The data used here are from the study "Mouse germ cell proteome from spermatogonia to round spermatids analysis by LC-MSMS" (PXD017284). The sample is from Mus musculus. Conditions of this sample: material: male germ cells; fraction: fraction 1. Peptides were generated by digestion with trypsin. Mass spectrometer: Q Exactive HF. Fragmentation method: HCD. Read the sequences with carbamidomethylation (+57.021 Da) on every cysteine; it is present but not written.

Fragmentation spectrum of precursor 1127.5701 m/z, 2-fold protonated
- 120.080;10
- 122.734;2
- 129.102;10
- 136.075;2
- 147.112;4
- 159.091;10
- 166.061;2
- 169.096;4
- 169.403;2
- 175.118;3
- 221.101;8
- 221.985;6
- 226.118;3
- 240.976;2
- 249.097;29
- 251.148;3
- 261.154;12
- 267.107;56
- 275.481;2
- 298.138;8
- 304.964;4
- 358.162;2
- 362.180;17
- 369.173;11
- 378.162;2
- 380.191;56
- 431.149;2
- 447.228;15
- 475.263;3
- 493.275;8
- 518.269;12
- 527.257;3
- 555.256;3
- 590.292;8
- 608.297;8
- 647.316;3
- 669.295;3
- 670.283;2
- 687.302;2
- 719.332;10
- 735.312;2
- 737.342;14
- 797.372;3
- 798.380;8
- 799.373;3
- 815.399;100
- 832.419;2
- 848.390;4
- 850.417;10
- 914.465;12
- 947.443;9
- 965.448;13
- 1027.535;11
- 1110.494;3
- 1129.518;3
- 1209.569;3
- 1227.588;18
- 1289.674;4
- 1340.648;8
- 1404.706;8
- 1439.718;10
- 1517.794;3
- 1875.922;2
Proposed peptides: {"EHLIDELDYVLVPAEAWNK": "99%"}
Elemental formula: C104H156N24O32 | Matched intensity: 88% | Bond coverage: 15 of 18 | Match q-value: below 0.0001 | Protein: Ubiquitin carboxyl-terminal hydrolase 4 (Usp4, P35123) | Location: 85-103 | Organism: Mus musculus | Neutral mass: 2253.126 Da | Order not shown by the fragments: E1-H2, Y9-V10, P13-A14
Peak annotations: 129.102 y1-H2O, 136.075 immonium Y, 147.112 y1, 159.091 immonium W, 169.096 internal PA, 249.097 b2-H2O, 251.148 internal HL, 261.154 y2, 267.107 b2, 298.138 internal PAE, 362.180 b3-H2O, 369.173 internal PAEA, 378.162 internal DYV, 380.191 b3, 447.228 y3, 475.263 b4-H2O, 493.275 b4, 518.269 y4, 555.256 internal PAEAW, 590.292 b5-H2O, 608.297 b5, 647.316 y5, 669.295 internal PAEAWN, 719.332 b6-H2O, 737.342 b6, 798.380 y7-NH3, 815.399 y7, 832.419 b7-H2O, 850.417 b7, 914.465 y8, 947.443 b8-H2O, 965.448 b8, 1027.535 y9, 1110.494 b9-H2O, 1209.569 b10-H2O, 1227.588 b10, 1289.674 y11, 1340.648 b11, 1404.706 y12, 1439.718 b12, 1517.794 y13